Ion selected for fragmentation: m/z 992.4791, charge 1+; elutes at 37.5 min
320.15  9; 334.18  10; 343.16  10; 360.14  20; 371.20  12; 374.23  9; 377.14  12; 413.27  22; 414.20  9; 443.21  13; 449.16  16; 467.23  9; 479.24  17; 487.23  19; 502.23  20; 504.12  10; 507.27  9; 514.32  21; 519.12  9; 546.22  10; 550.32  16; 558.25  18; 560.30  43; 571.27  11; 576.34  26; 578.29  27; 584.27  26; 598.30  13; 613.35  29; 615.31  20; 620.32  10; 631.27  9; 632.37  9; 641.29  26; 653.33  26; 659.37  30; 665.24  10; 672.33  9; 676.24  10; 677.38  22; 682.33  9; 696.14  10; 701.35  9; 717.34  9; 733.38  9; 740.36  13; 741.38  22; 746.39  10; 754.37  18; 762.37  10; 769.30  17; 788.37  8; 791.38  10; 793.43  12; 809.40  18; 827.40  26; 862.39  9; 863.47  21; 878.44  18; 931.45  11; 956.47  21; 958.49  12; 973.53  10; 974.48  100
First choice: HTIGPFSSF, probability 99%
Modifications: none
Elemental formula: C47H65N11O13
Theoretical neutral mass: 991.4763 Da
Explained intensity: 10%
Source protein: Tubulin polyglutamylase TTLL5 (TTLL5, Q6EMB2)
Species: Homo sapiens
Measured neutral mass: 991.472 Da
Residues the ladder does not order: H1-T2, G4-F6
Assignments: {"641.29": "y6", "653.33": "b6", "740.36": "b7", "754.37": "y7", "827.40": "b8"}

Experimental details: organism=Homo sapiens. The sample: material: pleural effusion cells; clinical group: epithelioid malignant pleural mesothelioma; extract: HLA class I peptides (W6/32 immunoprecipitation). The samples were not digested with a protease. What were the spectra measured on? Bruker Daltonics timsTOF series.